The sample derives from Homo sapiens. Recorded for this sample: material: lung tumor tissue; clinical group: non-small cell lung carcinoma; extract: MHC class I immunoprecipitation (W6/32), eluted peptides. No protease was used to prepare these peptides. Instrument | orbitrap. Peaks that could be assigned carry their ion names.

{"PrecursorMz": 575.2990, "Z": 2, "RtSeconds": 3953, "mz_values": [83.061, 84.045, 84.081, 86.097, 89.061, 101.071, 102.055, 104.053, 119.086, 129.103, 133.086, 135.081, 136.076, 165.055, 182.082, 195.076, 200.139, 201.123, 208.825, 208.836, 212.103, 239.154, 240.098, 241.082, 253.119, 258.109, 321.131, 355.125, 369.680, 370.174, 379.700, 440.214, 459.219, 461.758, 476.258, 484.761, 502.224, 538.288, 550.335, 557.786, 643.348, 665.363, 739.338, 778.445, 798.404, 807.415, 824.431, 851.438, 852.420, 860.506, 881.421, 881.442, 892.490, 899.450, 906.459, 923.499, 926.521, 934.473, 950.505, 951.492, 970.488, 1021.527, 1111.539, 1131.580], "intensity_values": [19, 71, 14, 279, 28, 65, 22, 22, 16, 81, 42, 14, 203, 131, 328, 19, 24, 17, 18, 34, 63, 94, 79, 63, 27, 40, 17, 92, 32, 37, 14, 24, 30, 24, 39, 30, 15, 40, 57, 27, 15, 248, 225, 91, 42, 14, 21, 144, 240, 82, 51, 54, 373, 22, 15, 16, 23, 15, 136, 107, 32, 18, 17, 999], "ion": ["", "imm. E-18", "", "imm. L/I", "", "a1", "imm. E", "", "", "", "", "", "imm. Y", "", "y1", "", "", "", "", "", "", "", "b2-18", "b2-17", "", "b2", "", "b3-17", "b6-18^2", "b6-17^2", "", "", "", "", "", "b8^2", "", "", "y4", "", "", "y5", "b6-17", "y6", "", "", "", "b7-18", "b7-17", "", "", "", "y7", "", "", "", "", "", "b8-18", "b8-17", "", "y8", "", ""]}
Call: QENIDRLVY
Estimated confidence: 0.99
Could also be: -
Monoisotopic mass: 1148.5826 Da; Mass error: +0.7 ppm; Cleavages seen: 6 of 8; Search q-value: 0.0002; Protein's organism: Homo sapiens